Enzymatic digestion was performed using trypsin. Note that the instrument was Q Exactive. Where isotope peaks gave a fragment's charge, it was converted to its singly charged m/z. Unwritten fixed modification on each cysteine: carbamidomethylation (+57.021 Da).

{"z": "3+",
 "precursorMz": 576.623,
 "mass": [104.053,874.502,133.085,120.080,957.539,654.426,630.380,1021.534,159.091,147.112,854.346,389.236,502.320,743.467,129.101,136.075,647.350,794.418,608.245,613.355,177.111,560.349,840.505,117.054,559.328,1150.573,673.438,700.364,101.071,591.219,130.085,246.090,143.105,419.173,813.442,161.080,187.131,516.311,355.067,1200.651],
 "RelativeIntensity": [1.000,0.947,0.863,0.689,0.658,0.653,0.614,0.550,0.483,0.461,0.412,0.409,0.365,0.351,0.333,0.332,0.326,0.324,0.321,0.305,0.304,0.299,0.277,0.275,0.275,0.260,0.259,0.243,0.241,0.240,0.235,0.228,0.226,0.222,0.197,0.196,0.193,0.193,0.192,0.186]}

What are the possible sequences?
MNAFSGVM(ox)MLQLLEK 98%

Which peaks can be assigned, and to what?
immonium Q = 101.071, immonium M = 104.053, immonium F = 120.080, y1-H2O = 129.101, y1-NH3 = 130.085, y1 = 147.112, b2 = 246.090, y3 = 389.236, y4 = 502.320, b6-NH3 = 591.219, b6 = 608.245, y5-NH3 = 613.355, y5 = 630.380, y6 = 743.467, b8 = 854.346, y7 = 874.502, y8-CH4SO = 957.539, y8 = 1021.534, y11-CH4SO = 1200.651